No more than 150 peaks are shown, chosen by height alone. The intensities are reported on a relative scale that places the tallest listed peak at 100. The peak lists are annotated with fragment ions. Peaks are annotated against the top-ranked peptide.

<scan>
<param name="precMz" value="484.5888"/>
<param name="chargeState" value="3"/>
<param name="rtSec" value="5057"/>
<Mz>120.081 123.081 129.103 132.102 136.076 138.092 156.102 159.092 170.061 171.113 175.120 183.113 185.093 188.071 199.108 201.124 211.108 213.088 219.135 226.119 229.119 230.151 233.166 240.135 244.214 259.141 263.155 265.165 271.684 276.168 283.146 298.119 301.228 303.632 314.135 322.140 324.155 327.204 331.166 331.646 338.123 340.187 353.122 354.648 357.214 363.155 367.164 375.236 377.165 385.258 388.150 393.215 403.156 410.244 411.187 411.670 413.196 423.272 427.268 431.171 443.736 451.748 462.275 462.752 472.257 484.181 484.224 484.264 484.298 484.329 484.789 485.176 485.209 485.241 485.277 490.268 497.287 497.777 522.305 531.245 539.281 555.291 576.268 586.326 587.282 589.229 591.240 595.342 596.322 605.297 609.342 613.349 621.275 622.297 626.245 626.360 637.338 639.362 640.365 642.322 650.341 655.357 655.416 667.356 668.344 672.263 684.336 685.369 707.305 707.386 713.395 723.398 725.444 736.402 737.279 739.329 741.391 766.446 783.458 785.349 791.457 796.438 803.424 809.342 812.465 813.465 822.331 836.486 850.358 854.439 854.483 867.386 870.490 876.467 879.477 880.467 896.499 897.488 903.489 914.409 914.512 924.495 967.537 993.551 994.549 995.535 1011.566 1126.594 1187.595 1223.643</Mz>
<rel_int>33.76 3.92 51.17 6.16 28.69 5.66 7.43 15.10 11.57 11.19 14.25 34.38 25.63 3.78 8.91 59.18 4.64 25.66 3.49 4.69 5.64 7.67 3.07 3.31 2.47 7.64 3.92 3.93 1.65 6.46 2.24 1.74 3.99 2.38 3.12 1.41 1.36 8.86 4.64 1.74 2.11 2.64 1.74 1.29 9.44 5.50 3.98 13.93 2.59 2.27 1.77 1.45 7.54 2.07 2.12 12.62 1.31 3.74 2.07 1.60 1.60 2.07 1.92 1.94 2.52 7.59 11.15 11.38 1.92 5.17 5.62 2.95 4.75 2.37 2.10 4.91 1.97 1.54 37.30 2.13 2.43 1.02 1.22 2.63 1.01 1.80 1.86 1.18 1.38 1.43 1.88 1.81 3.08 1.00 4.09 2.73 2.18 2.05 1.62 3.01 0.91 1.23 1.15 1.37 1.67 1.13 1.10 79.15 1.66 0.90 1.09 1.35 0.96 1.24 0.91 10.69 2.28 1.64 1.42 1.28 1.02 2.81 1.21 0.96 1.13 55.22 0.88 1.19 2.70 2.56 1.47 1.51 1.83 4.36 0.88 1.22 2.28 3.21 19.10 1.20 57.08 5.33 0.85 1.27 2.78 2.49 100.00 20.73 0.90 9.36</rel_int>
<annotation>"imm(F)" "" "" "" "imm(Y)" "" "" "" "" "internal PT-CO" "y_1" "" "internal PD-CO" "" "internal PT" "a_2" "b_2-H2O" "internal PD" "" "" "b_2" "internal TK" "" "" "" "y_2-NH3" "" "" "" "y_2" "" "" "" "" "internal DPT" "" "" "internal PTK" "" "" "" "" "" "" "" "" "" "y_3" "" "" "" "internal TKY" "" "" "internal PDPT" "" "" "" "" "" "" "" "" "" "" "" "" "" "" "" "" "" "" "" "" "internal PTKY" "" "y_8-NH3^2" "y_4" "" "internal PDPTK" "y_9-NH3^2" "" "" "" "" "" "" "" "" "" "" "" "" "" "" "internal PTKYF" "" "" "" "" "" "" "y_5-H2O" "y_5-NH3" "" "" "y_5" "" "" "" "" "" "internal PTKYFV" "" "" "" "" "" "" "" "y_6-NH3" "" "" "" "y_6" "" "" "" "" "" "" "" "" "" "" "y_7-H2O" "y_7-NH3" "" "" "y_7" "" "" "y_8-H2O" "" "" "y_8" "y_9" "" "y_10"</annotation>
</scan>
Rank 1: EVPDPTKYFVTR
Chance of being right: 99%
Molecular formula: C67H102N16O20 | Theoretical neutral mass: 1450.7456 Da | Matched intensity: 60% | Cleavages seen: 10 of 11 | Source protein: Lysine-specific histone demethylase 2 (KDM1B, Q8NB78) | Protein's organism: Homo sapiens | Precursor neutral mass: 1450.745 Da

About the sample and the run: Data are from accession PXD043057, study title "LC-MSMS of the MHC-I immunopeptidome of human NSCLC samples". Origin (species): Homo sapiens. Sample conditions: material: lung tumor tissue; clinical group: non-small cell lung carcinoma; extract: MHC class I immunoprecipitation (W6/32), eluted peptides. No protease step here; the peptides were measured undigested. Data acquired on orbitrap.